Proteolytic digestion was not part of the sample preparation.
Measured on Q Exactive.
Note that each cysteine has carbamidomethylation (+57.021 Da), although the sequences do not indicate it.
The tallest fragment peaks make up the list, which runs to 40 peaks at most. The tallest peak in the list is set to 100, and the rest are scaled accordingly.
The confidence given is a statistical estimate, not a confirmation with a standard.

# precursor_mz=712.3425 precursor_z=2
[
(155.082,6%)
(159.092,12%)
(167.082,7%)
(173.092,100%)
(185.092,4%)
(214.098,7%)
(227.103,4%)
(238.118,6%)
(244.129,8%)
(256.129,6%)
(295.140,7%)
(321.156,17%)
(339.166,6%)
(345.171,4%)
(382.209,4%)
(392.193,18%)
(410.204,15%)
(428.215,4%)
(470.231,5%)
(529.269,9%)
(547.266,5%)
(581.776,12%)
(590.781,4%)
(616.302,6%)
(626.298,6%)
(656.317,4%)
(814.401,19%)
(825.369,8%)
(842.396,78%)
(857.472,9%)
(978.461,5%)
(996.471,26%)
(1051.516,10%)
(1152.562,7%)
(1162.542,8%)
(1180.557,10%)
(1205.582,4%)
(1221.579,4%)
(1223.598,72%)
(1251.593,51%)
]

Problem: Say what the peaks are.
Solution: 173.092 [y2 +PG], 244.129 [y3 +A], 428.215 [y5 +PS], 1051.516 [y11], 529.269 [b3 +WWR], 616.302 [b4 +S], 842.396 [b6 +PE], 470.231 [b7++ +P], 996.471 [b8 +G], 547.266 [b9++ +P], 1180.557 [b10 +S], 590.781 [b10++], 1251.593 [b11 +A], 626.298 [b11++], 155.082 [y2-H2O], 410.204 [y5-H2O], 825.369 [b6-NH3], 978.461 [b8-H2O], 1162.542 [b10-H2O], 581.776 [b10-H2O++], 345.171 [a2], 814.401 [a6], 1152.562 [a10], 1223.598 [a11], 167.082 [internal SP-H2O], 185.092 [internal SP], 227.103 [internal PE], 238.118 [internal PSA-H2O], 256.129 [internal PSA], 339.166 [internal PGPS], 159.092 [W immonium]

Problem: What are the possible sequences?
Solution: WWRSPEPGPSAPG (99%)

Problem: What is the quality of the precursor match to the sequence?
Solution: Theoretical m/z 712.3413; mass error +1.7 ppm.

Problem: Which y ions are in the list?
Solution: y2, y3, y5 and y11.